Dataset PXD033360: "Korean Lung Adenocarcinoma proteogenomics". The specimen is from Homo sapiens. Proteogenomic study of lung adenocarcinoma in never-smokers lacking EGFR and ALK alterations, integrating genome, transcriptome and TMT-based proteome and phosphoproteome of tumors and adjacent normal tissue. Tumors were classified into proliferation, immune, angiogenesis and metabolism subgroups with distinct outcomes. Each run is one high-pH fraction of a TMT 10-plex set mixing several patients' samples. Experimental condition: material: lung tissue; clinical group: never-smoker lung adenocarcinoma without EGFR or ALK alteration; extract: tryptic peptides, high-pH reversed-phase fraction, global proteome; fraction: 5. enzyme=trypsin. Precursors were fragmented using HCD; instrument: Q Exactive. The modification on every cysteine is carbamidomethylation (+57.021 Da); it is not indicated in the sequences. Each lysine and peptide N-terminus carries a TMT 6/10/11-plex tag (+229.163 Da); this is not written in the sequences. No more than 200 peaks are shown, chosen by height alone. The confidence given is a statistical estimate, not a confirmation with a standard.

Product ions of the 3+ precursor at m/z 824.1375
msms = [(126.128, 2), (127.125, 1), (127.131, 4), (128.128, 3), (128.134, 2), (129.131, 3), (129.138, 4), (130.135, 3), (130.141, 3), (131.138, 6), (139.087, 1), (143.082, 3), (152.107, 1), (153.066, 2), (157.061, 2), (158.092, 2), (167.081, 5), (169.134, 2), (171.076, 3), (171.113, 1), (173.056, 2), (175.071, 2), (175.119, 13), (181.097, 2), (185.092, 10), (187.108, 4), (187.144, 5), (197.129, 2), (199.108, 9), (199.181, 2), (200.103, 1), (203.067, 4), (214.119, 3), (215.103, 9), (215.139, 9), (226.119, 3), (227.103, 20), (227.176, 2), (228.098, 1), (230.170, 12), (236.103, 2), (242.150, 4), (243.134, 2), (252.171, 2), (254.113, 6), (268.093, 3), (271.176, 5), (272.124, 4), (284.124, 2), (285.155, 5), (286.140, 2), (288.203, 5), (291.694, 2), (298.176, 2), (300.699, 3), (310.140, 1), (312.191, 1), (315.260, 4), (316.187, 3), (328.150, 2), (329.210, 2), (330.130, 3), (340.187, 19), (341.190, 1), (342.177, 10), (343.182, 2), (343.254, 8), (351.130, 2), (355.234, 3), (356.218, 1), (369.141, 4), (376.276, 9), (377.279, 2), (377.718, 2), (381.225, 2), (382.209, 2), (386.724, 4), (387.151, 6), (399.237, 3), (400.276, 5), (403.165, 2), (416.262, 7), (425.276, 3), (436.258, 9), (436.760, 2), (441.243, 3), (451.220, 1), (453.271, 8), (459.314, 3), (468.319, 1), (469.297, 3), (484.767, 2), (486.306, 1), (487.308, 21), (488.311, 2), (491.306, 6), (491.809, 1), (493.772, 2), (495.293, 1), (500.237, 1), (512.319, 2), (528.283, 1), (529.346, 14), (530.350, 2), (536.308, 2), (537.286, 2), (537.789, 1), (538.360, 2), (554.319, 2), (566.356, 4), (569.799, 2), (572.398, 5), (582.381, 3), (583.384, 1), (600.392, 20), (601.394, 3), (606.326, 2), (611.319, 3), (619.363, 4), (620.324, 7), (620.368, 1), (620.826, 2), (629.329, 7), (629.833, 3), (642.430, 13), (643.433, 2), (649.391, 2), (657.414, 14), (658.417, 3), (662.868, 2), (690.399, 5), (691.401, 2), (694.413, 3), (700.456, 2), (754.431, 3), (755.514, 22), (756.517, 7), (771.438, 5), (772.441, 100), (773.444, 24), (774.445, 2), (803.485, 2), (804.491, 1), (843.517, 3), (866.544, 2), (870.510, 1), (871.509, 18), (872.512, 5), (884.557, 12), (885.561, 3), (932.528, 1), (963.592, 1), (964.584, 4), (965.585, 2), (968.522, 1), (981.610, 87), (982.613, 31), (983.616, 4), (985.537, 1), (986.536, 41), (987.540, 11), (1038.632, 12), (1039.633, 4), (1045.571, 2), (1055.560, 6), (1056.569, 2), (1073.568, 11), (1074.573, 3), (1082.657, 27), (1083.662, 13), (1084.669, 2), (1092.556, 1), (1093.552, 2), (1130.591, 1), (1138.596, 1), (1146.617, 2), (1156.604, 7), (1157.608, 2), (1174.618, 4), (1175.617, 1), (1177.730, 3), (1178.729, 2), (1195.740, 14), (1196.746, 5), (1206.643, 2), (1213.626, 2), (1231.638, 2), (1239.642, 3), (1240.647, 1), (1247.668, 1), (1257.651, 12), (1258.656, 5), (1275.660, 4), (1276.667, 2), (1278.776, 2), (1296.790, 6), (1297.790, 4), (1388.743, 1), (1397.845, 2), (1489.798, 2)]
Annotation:
175.12 y1 +R
288.20 y2 +I
416.26 y3 +Q
529.35 y4 +L
642.43 y5 +L
755.51 y6 +L
884.56 y7 +E
981.61 y8 +P
491.31 y8++
1082.66 y9 +T
1195.74 y10 +L
1296.79 y11 +T
1397.85 y12 +T
343.25 b1 +L
400.28 b2 +G
487.31 b3 +S
600.39 b4 +L
657.41 b5 +G
772.44 b6 +D
871.51 b7 +V
986.54 b8 +D
1073.57 b9 +S
1174.62 b10 +T
1275.66 b11 +T
1388.74 b12 +L
1489.80 b13 +T
158.09 y1-NH3
271.18 y2-NH3
399.24 y3-NH3
512.32 y4-NH3
866.54 y7-H2O
963.59 y8-H2O
964.58 y8-NH3
1177.73 y10-H2O
1278.78 y11-H2O
469.30 b3-H2O
582.38 b4-H2O
754.43 b6-H2O
968.52 b8-H2O
1055.56 b9-H2O
1156.60 b10-H2O
1257.65 b11-H2O
315.26 a1
459.31 a3
572.40 a4
843.52 a7
1045.57 a9
1146.62 a10
1247.67 a11
171.11 internal LG
173.06 internal GD
175.07 internal DS-CO
181.10 internal TP-H2O
187.11 internal DV-CO
187.14 internal TL-CO
197.13 internal TL-H2O
199.11 internal TP
199.18 internal LL-CO
203.07 internal DS
215.10 internal DV
215.14 internal TL
227.10 internal PE
227.18 internal LL
242.15 internal LQ
243.13 internal EL
272.12 internal GDV
286.14 internal LGD
298.18 internal TTL-H2O
310.14 internal TPE-H2O
312.19 internal LTP
316.19 internal TTL
328.15 internal TPE
330.13 internal DVD
340.19 internal PEL
355.23 internal LLQ
356.22 internal ELL
387.15 internal GDVD
453.27 internal PELL
468.32 internal LLLQ
566.36 internal PELLL
694.41 internal PELLLQ
230.17 intact tag
126.13 tag reporter
127.13 tag reporter
127.13 tag reporter
128.13 tag reporter
128.13 tag reporter
129.13 tag reporter
129.14 tag reporter
130.14 tag reporter
130.14 tag reporter
131.14 tag reporter
341.19 internal PEL isotope
488.31 b3 isotope
491.81 y8++ isotope
530.35 y4 isotope
583.38 b4-H2O isotope
601.39 b4 isotope
643.43 y5 isotope
658.42 b5 isotope
756.52 y6 isotope
773.44 b6 isotope
774.45 b6 2nd isotope
872.51 b7 isotope
885.56 y7 isotope
965.59 y8-NH3 isotope
982.61 y8 isotope
983.62 y8 2nd isotope
987.54 b8 isotope
1056.57 b9-H2O isotope
1074.57 b9 isotope
1083.66 y9 isotope
1084.67 y9 2nd isotope
1157.61 b10-H2O isotope
1175.62 b10 isotope
1178.73 y10-H2O isotope
1196.75 y10 isotope
1258.66 b11-H2O isotope
1276.67 b11 isotope
1297.79 y11 isotope
Putative IDs:
- LGSLGDVDSTTLTPELLLQIR 0.99
Modified residues: only the fixed ones; Calculated monoisotopic mass: 2469.3893 Da; Precursor mass error: +0.6 ppm; Backbone bonds with an ion: 20 of 20; From protein: Sec1 family domain-containing protein 2 (SCFD2, Q8WU76); Residues the ladder does not order: none